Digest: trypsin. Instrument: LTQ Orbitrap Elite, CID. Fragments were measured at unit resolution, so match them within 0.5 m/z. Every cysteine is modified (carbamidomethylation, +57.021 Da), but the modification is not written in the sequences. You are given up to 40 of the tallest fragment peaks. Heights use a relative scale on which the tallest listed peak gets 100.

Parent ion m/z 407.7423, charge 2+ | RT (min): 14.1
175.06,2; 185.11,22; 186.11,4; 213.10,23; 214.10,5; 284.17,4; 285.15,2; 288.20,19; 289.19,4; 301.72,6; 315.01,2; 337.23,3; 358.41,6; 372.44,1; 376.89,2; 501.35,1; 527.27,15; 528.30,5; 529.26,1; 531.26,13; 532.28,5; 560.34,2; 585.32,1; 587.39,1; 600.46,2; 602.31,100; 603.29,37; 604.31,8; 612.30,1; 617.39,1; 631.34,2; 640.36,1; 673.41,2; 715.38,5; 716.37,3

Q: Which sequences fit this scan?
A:
  VLAQDIR - 98%

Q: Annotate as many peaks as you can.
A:
y1	175.06
y2	288.20
y4	531.26
y5	602.31
y5^2+	301.72
y6	715.38
y6^2+	358.41
b2	213.10
b3	284.17
b5	527.27
b6	640.36
a2	185.11
b5 isotope	528.30
y4 isotope	532.28
y5 isotope	603.29
y6 isotope	716.37